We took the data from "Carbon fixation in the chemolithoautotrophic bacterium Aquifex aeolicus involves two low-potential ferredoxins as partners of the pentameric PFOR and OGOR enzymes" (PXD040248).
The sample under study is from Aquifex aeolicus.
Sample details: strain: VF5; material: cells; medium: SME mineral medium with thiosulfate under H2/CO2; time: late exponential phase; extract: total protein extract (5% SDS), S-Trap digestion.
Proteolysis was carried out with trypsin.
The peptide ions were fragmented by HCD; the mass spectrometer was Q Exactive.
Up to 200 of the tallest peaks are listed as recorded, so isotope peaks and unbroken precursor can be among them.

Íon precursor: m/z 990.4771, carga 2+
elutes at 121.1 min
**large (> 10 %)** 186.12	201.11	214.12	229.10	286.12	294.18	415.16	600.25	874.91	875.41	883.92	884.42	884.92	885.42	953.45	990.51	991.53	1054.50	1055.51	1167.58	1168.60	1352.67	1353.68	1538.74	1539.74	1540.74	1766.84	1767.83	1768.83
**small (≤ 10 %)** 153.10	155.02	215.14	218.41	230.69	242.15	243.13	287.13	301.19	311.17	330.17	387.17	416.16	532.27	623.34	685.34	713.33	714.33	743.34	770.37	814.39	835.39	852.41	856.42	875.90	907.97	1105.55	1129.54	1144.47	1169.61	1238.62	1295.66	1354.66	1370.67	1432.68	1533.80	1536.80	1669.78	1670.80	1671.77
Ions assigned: 186.12 a2; 201.11 internal PM-CO; 214.12 b2; 215.14 internal LT; 229.10 internal PM; 242.15 internal GAL; 286.12 internal PMG; 294.18 y2; 311.17 b3; 330.17 internal ESL; 415.16 internal PMGE; 416.16 internal PMGE M+1; 623.34 y5; 835.39 y16^2+; 852.41 y7; 874.91 y17-H2O^2+; 875.41 y17-H2O^2+ M+1; 883.92 y17^2+; 884.42 y17^2+ M+1; 884.92 y17^2+ M+2; 885.42 y17^2+ M+3; 953.45 y8; 1054.50 y9; 1055.51 y9 M+1; 1167.58 y10; 1238.62 y11; 1295.66 y12; 1352.67 y13; 1353.68 y13 M+1; 1538.74 y15; 1539.74 y15 M+1; 1540.74 y15 M+2; 1669.78 y16; 1766.84 y17; 1767.83 y17 M+1; 1768.83 y17 M+2
Top hit: NVPMGEGGALTTNDESLFK, 99%
Modifications: none | Chemical formula: C84H134N22O31S | Intensity explained: 73% | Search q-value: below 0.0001 | Protein match: Transcriptional regulator (DegT/DnrJ/Eryc1 family) (degT, O67617) | Residues: 182-200 | Species: Aquifex aeolicus | Order not fixed by the main ion series: N1-V2, G5-E6, N13-D14, E15-L17, F18-K19